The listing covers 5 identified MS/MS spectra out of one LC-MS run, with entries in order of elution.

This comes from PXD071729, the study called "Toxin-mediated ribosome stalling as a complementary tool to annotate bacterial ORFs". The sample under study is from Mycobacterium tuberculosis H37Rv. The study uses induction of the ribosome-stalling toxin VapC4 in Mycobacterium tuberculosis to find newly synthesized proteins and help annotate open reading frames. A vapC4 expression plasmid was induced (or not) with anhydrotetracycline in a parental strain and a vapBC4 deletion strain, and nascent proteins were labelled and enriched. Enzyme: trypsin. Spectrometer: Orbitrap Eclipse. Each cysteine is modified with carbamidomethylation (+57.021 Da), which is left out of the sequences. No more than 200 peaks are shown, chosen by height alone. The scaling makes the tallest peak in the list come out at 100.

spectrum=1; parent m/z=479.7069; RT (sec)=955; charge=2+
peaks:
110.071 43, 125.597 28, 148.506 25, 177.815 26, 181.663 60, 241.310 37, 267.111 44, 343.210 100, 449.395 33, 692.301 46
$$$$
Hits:
* HESM(+15.99)DPAR (90%)
Elemental formula: C37H59N13O15S
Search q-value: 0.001
Order taken from the database: H1-E2, S3-D5, P6-R8
Labelled peaks: y3 = 343.210 | y6 = 692.301 | b2 = 267.111 | immonium H = 110.071

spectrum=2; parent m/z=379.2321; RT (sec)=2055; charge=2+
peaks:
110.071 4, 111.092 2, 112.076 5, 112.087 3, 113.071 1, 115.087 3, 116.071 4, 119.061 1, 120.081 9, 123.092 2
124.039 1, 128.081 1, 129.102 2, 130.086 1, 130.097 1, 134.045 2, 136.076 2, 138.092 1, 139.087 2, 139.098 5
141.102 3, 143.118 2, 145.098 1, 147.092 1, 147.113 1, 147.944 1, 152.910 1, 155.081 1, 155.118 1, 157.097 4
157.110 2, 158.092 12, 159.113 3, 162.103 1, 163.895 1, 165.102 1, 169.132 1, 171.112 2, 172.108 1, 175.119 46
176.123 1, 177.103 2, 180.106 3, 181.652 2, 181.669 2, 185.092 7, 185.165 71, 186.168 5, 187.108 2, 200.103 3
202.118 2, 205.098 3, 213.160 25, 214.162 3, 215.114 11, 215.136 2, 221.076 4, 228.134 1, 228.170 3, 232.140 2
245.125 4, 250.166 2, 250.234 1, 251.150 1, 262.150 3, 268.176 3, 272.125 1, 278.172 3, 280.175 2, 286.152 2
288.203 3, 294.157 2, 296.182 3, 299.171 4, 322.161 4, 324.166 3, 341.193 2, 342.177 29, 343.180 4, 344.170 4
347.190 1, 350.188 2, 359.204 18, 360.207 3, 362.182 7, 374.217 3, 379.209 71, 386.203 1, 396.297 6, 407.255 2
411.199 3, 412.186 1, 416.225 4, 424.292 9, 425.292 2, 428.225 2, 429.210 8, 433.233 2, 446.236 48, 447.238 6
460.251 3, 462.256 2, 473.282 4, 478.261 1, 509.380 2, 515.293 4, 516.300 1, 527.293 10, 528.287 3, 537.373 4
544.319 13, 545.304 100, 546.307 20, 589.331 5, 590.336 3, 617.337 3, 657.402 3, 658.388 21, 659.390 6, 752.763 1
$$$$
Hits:
* VLVSPSR (99%)
Elemental formula: C33H60N10O10
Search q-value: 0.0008
Order taken from the database: none
Labelled peaks: y1 = 175.119 | y2 = 262.150 | y3 = 359.204 | y4 = 446.236 | y5 = 545.304 | y6 = 658.388 | b2 = 213.160 | y1-H2O = 157.110 | y1-NH3 = 158.092 | y2-NH3 = 245.125 | y3-H2O = 341.193 | y3-NH3 = 342.177 | y4-H2O = 428.225 | y4-NH3 = 429.210 | y5-H2O = 527.293 | a2 = 185.165 | int SP-CO = 157.097 | int VS-CO = 159.113 | int SP = 185.092 | int VS = 187.108 | int SPS = 272.125 | immonium R-NH3 = 112.087 | y1 13C = 176.123 | a2 13C = 186.168 | b2 13C = 214.162 | y3-NH3 13C = 343.180 | y3 13C = 360.207 | y4 13C = 447.238 | y5 13C = 546.307 | y6 13C = 659.390

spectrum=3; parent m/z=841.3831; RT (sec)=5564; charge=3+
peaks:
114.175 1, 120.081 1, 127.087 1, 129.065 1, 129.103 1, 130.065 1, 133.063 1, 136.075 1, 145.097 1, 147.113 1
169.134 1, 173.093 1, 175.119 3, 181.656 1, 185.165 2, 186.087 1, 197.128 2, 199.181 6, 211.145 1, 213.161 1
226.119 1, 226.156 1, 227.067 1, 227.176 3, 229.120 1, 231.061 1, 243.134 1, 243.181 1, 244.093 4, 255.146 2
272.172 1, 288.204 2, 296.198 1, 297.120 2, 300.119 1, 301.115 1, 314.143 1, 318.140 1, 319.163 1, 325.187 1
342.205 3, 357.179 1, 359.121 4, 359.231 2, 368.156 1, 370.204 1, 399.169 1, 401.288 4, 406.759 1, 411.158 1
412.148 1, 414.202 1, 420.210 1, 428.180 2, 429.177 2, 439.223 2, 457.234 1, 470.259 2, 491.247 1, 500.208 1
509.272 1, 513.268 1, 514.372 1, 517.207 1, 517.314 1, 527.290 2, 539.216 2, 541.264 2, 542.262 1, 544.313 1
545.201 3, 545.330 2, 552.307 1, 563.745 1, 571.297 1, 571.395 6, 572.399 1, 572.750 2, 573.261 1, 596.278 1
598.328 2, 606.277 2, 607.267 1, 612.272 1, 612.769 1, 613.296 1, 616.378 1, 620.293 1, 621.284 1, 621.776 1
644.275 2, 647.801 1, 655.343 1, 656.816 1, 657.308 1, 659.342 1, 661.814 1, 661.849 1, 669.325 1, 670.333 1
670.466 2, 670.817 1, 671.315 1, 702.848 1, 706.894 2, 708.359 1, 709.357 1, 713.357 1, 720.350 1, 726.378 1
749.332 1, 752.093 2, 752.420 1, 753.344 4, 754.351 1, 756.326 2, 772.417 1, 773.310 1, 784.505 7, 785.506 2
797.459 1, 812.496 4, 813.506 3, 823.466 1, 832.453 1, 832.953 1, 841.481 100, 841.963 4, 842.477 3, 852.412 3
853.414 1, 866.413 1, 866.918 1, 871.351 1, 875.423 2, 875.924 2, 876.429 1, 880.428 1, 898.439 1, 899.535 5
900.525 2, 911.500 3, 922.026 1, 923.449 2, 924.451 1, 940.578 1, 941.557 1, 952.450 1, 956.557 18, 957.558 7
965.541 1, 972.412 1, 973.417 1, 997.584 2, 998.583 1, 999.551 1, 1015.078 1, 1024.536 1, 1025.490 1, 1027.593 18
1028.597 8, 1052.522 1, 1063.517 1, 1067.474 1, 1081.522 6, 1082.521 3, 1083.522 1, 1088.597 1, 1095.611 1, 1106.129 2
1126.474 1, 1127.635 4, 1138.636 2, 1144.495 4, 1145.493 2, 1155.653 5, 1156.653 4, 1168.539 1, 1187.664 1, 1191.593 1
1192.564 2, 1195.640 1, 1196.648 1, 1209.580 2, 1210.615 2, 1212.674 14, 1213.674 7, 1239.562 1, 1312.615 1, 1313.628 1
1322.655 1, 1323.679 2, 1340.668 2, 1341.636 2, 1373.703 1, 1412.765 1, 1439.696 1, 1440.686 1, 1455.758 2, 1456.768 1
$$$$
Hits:
* DDQWVEPSDQLQGTAVFDATGDK (90%)
Elemental formula: C108H160N28O42
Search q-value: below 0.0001
Order taken from the database: P7-Q10, G13-T14, G21-D22
Labelled peaks: y1 = 147.113 | y3 = 319.163 | y4 = 420.210 | y5 = 491.247 | y6 = 606.277 | y7 = 753.344 | y8 = 852.412 | y9 = 923.449 | y11 = 1081.522 | y11++ = 541.264 | y12 = 1209.580 | y13 = 1322.655 | y17++ = 875.423 | b2 = 231.061 | b3 = 359.121 | b4 = 545.201 | b5 = 644.275 | b6 = 773.310 | y1-H2O = 129.103 | y11-H2O = 1063.517 | y17-H2O++ = 866.413 | a4 = 517.207 | immonium F = 120.081 | y7 13C = 754.351 | y8 13C = 853.414 | y17-H2O++ 13C = 866.918 | y17++ 13C = 875.924 | y17++ 13C2 = 876.429 | y9 13C = 924.451 | y11 13C = 1082.521 | y11 13C2 = 1083.522
Another precursor seems to contribute: LLDQGQAGDNVGLLLR (2+), giving y1 = 175.119 | b2 = 227.176 | y2 = 288.204 | b3 = 342.205 | y3 = 401.288 | b4 = 470.259 | y4 = 514.372 | y5 = 571.395 | b6 = 655.343 | y6 = 670.466 | b7 = 726.378 | y7 = 784.505 | y8 = 899.535 | y9 = 956.557 | y10 = 1027.593 | y11 = 1155.653 | y12 = 1212.674 | y14 = 1455.758

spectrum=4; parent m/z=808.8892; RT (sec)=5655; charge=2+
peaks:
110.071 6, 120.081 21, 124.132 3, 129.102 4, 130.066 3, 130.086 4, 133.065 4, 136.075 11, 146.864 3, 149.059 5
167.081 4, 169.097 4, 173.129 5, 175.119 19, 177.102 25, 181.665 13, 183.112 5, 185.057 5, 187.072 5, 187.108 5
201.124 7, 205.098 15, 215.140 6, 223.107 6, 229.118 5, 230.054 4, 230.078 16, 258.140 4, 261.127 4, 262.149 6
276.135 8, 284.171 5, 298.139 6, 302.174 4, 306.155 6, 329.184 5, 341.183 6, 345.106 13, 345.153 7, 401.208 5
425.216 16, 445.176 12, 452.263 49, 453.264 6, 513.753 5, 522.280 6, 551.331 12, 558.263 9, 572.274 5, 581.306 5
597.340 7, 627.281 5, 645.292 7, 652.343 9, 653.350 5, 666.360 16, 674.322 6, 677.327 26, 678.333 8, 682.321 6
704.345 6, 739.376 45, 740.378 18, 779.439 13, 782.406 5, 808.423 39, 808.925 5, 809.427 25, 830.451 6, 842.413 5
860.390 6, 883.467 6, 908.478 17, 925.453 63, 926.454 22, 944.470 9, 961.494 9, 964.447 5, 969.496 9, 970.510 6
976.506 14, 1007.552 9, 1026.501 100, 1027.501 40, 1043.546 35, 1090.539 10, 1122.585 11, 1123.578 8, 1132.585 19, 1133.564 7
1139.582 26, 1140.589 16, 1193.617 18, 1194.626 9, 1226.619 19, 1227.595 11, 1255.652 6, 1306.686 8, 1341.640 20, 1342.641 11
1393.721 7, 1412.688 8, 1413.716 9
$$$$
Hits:
* GFADSLTWSQVYSR (99%)
Elemental formula: C73H105N19O23
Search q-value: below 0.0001
Order taken from the database: G1-F2, Q10-V11
Labelled peaks: y1 = 175.119 | y2 = 262.149 | y3 = 425.216 | y5 = 652.343 | y6 = 739.376 | y7 = 925.453 | y8 = 1026.501 | y8++ = 513.753 | y9 = 1139.582 | y10 = 1226.619 | y11 = 1341.640 | y12 = 1412.688 | b2 = 205.098 | b3 = 276.135 | b7-H2O = 674.322 | b8-H2O = 860.390 | a2 = 177.102 | int SL-CO = 173.129 | int SL-H2O = 183.112 | int AD = 187.072 | int SL = 201.124 | int LT = 215.140 | int SLT = 302.174 | immonium F = 120.081 | immonium Y = 136.075 | y5 13C = 653.350 | y6 13C = 740.378 | y7 13C = 926.454 | y8 13C = 1027.501 | y9 13C = 1140.589 | y11 13C = 1342.641

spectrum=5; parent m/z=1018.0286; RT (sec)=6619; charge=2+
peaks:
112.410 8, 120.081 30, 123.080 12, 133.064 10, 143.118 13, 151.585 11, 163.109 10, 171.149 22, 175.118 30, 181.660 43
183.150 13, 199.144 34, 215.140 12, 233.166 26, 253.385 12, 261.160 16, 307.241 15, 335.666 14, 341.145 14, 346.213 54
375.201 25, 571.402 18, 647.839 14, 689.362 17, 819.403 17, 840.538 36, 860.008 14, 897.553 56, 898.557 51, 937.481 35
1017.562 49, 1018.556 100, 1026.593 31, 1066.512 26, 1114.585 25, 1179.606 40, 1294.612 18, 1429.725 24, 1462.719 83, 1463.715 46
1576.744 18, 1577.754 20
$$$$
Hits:
* VVFINPADIETFGLTAGDR (99%)
Elemental formula: C92H143N23O29
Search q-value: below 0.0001
Order taken from the database: P6-A7, T11-F12, G13-D18
Labelled peaks: y1 = 175.118 | y7 = 689.362 | y9 = 937.481 | y10 = 1066.512 | y11 = 1179.606 | y12 = 1294.612 | y14 = 1462.719 | y15 = 1576.744 | b2 = 199.144 | b3 = 346.213 | y8-NH3 = 819.403 | a2 = 171.149 | int LT = 215.140 | int FI-CO = 233.166 | int FI = 261.160 | int FIN = 375.201 | immonium F = 120.081 | y14 13C = 1463.715 | y15 13C = 1577.754